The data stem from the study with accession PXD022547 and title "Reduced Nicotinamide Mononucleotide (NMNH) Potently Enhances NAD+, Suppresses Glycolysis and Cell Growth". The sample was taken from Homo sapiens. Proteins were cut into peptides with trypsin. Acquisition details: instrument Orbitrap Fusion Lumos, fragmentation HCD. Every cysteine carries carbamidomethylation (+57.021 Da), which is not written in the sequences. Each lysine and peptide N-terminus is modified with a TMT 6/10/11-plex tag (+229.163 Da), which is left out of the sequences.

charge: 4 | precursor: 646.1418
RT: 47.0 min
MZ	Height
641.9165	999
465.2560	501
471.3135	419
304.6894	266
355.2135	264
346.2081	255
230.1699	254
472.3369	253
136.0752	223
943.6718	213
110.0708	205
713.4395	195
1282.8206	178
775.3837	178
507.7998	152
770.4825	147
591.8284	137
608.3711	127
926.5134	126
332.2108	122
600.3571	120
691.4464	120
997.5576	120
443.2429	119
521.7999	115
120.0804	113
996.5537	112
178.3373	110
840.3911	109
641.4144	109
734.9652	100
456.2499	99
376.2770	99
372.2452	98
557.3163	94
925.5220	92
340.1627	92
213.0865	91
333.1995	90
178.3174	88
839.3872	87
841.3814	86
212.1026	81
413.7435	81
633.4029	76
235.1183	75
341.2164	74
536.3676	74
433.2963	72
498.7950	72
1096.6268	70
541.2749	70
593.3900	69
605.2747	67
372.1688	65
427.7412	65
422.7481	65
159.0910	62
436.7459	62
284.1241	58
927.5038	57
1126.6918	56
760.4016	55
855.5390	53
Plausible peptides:
1) AAVHTYGIASVPNQPLKK (confidence 0.99)
Modified residues: only the fixed ones; Elemental formula: C110[13C]12H200N27[15N]3O30; Precursor error: +0.8 ppm; Intensity explained: 64%; Protein: Probable ATP-dependent RNA helicase DDX20 (DDX20, Q9UHI6); Location: 457-474; Species: Homo sapiens; Precursor neutral mass: 2580.538 Da
Fragment matches:
376.28  y1
943.67  y4
472.34  y4 2+
536.37  y5 2+
593.39  y6 2+
1282.82  y7
641.92  y7 2+
691.45  y8 2+
734.97  y9 2+
770.48  y10 2+
855.54  y12 2+
372.25  b2
471.31  b3
608.37  b4
304.69  b4 2+
355.21  b5 2+
436.75  b6 2+
465.26  b7 2+
521.80  b8 2+
557.32  b9 2+
633.40  y7-NH3 2+
346.21  b5-H2O 2+
427.74  b6-H2O 2+
456.25  b7-H2O 2+
591.83  b10-H2O 2+
212.10  internal PN
340.16  internal PNQ
110.07  Imm-H
136.08  Imm-Y
230.17  intact tag